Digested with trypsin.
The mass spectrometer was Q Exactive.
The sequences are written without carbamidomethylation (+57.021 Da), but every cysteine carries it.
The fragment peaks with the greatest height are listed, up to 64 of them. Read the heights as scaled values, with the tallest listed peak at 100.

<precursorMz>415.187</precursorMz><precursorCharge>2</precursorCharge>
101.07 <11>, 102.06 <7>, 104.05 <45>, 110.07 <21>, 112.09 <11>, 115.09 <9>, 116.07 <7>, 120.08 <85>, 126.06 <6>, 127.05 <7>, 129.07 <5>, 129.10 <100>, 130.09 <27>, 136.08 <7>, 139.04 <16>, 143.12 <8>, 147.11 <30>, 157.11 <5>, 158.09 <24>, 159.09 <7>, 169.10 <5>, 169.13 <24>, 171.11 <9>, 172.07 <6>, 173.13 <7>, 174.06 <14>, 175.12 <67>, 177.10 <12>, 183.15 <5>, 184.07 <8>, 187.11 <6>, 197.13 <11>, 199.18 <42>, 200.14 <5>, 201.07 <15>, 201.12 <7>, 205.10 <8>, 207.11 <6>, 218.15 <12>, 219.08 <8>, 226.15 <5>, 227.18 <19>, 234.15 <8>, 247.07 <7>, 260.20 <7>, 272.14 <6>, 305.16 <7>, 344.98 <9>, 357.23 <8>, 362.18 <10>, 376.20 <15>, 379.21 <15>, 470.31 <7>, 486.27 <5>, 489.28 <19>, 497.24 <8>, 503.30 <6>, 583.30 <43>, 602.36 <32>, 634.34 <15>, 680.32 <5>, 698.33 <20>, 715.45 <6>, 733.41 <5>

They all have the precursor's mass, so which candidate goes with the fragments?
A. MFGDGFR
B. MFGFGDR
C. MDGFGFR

Option C: MDGFGFR. The b and y ions that match come to 3 for A, 2 for B and 5 for C.

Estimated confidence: firm
Interpreted peaks:
ion	m/z
imm. M	104.05
imm. R-NH3	112.09
imm. F	120.08
y1-H2O	157.11
y1-NH3	158.09
y1	175.12
a2	219.08
b2	247.07
y2-NH3	305.16
y3-NH3	362.18
y3	379.21
y5	583.30
y6-H2O	680.32
y6	698.33